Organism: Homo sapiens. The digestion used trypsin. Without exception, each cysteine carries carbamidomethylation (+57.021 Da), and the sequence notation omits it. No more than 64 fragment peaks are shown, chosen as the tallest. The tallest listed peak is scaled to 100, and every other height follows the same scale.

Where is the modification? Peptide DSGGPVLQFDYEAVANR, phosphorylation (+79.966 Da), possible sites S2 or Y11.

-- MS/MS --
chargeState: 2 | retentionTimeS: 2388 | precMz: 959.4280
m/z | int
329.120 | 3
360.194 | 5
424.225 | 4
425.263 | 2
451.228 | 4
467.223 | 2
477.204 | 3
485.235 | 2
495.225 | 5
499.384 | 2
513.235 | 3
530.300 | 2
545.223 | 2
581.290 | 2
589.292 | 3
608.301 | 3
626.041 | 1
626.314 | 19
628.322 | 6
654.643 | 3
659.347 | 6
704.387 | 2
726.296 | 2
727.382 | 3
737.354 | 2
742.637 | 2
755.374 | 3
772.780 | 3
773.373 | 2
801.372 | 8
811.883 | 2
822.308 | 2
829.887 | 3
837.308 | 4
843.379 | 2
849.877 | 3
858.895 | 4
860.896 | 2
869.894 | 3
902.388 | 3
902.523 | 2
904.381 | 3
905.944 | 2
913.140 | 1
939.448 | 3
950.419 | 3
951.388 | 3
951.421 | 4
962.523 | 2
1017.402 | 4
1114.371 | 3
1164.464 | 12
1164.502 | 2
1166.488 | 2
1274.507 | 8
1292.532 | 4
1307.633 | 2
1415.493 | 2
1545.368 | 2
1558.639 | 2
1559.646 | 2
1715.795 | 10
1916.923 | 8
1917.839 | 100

ion(s): b(7) at 626.314, y(9) at 1164.464 and y(15) at 1715.795 | fits: Y11 | does not fit: S2. The modification is assigned to Y11: DSGGPVLQFDY(+79.97)EAVANR.

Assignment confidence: confident
Annotated peaks: 1917.839 [parent], 626.314 [b(7)], 1164.464 [y(9)], 1715.795 [y(15)], 1274.507 [y(10)-H2O], 801.372 [y(13)^2], 659.347 [y(6)], 360.194 [y(3)], 495.225 [b(6)-H2O], 1017.402 [y(8)], 1292.532 [y(10)], 829.887 [y(14)^2], 513.235 [b(6)], 849.877 [y(15)-NH3^2], 902.388 [y(7)], 608.301 [b(7)-H2O], 950.419 [parent-H2O^2], 485.235 [a(6)], 737.354 [b(8)-NH3], 530.300 [y(5)], 1559.646 [b(14) M+1], 1558.639 [b(14)]